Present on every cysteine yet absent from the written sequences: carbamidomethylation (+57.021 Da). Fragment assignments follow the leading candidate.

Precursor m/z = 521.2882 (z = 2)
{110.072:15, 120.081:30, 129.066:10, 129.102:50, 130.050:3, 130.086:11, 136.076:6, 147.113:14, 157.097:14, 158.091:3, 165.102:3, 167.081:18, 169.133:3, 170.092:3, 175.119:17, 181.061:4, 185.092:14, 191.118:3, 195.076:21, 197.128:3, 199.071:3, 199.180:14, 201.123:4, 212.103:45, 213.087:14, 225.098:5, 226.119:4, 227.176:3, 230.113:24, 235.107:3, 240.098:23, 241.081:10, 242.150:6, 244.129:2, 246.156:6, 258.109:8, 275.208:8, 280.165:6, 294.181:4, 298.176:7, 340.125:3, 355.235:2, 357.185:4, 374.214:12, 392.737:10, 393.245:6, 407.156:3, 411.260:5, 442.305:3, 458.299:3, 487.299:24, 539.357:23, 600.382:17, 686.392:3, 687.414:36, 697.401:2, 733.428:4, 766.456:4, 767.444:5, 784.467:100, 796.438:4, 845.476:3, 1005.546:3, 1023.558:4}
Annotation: 157.097 internal-PS-CO | 158.091 y1-NH3 | 167.081 internal-PS-H2O | 175.119 y1 | 185.092 internal-PS | 199.180 internal-LL-CO | 201.123 internal-SL | 227.176 internal-LL | 230.113 a2 | 240.098 b2-H2O | 241.081 b2-NH3 | 242.150 internal-LQ | 246.156 y2 | 258.109 b2 | 280.165 internal-PSL-H2O | 298.176 internal-PSL | 355.235 internal-LLQ | 357.185 y3-NH3 | 374.214 y3 | 392.737 y7++ | 411.260 internal-PSLL | 487.299 y4 | 600.382 y5 | 687.414 y6 | 766.456 y7-H2O | 767.444 y7-NH3 | 784.467 y7
Proposed peptide: QEPSLLQAR
Probability correct: 0.99
Mods: none; Elemental formula: C44H76N14O15; Theoretical neutral mass: 1040.5615 Da; Explained intensity: 55%; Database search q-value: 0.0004; Measured neutral mass: 1040.562 Da; Order not shown by the fragments: Q1-E2

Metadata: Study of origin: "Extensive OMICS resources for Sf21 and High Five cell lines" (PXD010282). The study covers Spodoptera frugiperda and Trichoplusia ni. Sample details: strain: Sf21; material: cells; extract: tryptic peptides, high pH reversed-phase prefractionated; method: MaxQuant Andromeda peak list, HCD FTMS. The proteins underwent trypsin digestion. The peak lists were processed by MaxQuant, which moves fragments of known charge to their 1+ m/z.